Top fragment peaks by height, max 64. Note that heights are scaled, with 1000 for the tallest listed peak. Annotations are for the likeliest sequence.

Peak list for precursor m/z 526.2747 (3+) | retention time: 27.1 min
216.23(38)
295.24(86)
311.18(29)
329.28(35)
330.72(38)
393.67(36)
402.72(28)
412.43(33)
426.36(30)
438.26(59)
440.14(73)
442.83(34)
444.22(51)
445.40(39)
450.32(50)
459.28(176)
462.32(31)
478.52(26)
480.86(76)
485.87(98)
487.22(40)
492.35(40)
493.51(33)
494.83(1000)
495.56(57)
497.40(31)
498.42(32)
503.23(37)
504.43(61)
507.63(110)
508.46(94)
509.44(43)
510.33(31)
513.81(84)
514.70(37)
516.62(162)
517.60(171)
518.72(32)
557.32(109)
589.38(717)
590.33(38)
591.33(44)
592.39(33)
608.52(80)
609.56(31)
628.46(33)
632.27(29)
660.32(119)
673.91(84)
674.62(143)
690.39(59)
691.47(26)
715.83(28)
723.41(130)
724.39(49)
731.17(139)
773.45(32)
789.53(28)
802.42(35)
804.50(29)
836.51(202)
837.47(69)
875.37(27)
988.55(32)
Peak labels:
mz,ion
492.35,y4
589.38,y5 +P
295.24,y5 2+
660.32,y6 +A
773.45,y7 +L
632.27,b5
804.50,b7 +TA
402.72,b7 2+
459.28,b8 2+ +L
988.55,b9 +A
494.83,b9 2+
513.81,y10-H2O 2+
485.87,b9-H2O 2+
590.33,y5 isotope
Peptide call: M[Oxidation]QKEVTALAPPTM[Oxidation]K, probability 99%
Modified residues: oxidation on M1 and oxidation on M13; Calculated mass: 1575.8001 Da; Error: +1.4 ppm

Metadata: The sample derives from Magallana gigas. Recorded for this sample: material: gill mitochondria. Protein digestion was performed with trypsin. Spectra were acquired by CID fragmentation. Fragment m/z values are accurate only to about 0.5.